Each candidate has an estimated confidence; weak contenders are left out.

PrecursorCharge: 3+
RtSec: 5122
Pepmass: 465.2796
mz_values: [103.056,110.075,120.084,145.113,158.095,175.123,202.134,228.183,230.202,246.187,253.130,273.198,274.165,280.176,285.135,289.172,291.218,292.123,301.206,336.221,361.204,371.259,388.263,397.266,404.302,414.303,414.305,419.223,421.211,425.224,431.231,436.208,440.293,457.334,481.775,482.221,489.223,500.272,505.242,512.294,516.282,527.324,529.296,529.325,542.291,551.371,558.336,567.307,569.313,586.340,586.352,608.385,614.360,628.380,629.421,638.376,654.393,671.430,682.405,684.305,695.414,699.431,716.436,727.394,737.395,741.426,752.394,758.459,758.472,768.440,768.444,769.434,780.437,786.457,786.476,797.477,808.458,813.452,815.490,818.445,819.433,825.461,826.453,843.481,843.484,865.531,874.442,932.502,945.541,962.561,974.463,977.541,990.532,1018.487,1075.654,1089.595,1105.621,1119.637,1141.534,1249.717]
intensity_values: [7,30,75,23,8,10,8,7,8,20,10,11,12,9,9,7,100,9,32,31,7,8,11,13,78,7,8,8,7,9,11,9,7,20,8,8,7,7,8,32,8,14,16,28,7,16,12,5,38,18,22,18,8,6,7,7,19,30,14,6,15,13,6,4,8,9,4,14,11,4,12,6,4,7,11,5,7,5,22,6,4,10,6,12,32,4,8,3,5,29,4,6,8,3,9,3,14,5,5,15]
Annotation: 291.22 = y(1) +K(itraq4); 404.30 = y(2) +L; 551.37 = y(3) +F; 608.39 = y(4) +G; 695.41 = y(5) +S; 865.53 = y(7) +GL; 414.30 = b(2) +(itraq4)-IR; 529.33 = b(3) +D; 586.34 = b(4) +G; 699.43 = b(5) +L; 786.46 = b(6) +S; 843.48 = b(7) +G; 990.53 = b(8) +F; 962.56 = y(8)-H2O; 481.78 = y(8)-H2O++; 1119.64 = y(9)-NH3; 397.27 = b(2)-NH3; 512.29 = b(3)-NH3; 569.31 = b(4)-NH3; 682.41 = b(5)-NH3; 768.44 = b(6)-H2O; 769.43 = b(6)-NH3; 825.46 = b(7)-H2O; 826.45 = b(7)-NH3; 230.20 = a(1); 758.47 = a(6); 815.49 = a(7); 120.08 = imm. F
Candidate: (itraq4)-IRDGLSGFLK(itraq4) (99%)
Mods: an iTRAQ 4-plex tag on the N-terminus and an iTRAQ 4-plex tag on K10 | Molecular formula: C58[13C]6H108N16[15N]2O16 | Error: -11.7 ppm | Protein: 1-deoxy-D-xylulose-5-phosphate synthase (dxs, A0A2W1KL12) | Position in protein: 94-103 | Stretches of unproven order: I1-R2

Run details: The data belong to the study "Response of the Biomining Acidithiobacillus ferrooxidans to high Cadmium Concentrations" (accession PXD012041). organism=Acidithiobacillus ferrooxidans ATCC 53993. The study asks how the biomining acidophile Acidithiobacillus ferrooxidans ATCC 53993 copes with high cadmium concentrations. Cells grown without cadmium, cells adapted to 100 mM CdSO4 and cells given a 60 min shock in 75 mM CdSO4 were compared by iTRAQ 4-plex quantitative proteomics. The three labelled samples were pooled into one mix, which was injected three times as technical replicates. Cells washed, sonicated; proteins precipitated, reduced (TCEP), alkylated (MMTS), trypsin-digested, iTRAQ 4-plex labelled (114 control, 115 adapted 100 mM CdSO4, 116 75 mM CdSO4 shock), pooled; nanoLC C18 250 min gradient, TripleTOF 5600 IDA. The sample: strain: ATCC 53993; material: cells; itraq mix: control (114), adapted to 100 mM CdSO4 (115), 60 min shock in 75 mM CdSO4 (116). Proteolysis: trypsin. Spectra were acquired on TripleTOF 5600.